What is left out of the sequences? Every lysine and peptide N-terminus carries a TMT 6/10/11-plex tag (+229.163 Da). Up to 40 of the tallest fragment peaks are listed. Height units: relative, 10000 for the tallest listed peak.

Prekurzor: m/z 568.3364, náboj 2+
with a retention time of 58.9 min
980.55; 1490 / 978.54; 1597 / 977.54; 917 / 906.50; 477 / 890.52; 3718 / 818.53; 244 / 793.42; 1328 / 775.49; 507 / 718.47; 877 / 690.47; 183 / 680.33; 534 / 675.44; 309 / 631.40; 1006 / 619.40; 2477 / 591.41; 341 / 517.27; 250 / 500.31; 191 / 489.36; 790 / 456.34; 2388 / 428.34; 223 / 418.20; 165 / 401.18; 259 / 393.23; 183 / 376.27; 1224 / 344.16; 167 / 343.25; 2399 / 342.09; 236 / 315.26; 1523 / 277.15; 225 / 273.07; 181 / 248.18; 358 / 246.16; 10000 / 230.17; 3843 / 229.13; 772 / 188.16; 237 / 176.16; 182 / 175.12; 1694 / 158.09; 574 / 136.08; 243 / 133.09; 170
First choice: ILYVGDAR
How sure: high
Modified residues: only the fixed ones
Elemental formula: C49[13C]4H87N12[15N]O14
Precursor error: -1.5 ppm
Backbone bonds with an ion: 7 of 7
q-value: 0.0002
Protein: Blue cheese (bchs, Q9VML2)
Protein's organism: Drosophila melanogaster
Residues the ladder does not order: none
Ions assigned:
980.55; 1490 ? / 978.54; 1597 ? / 977.54; 917 ? / 906.50; 477 ? / 890.52; 3718 b6 / 818.53; 244 ? / 793.42; 1328 y7 / 775.49; 507 b5 / 718.47; 877 b4 / 690.47; 183 a4 / 680.33; 534 y6 / 675.44; 309 ? / 631.40; 1006 ? / 619.40; 2477 b3 / 591.41; 341 a3 / 517.27; 250 y5 / 500.31; 191 ? / 489.36; 790 ? / 456.34; 2388 b2 / 428.34; 223 a2 / 418.20; 165 y4 / 401.18; 259 y4-17 / 393.23; 183 ? / 376.27; 1224 ? / 344.16; 167 y3-17 / 343.25; 2399 b1 / 342.09; 236 ? / 315.26; 1523 a1 / 277.15; 225 int LY / 273.07; 181 ? / 248.18; 358 ? / 246.16; 10000 y2 / 230.17; 3843 intact tag / 229.13; 772 y2-17 / 188.16; 237 ? / 176.16; 182 ? / 175.12; 1694 y1 / 158.09; 574 y1-17 / 136.08; 243 imm Y / 133.09; 170 ?

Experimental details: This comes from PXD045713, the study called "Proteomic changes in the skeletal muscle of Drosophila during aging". The sample was sourced from Drosophila melanogaster. Conditions of this sample: run type: fraction series; strain: w1118; material: thorax (skeletal muscle), male; mixed conditions: age 1 week and 8 weeks; fraction: 5. Digestion enzyme: trypsin. The instrument was Orbitrap Fusion, and the fragmentation method was HCD.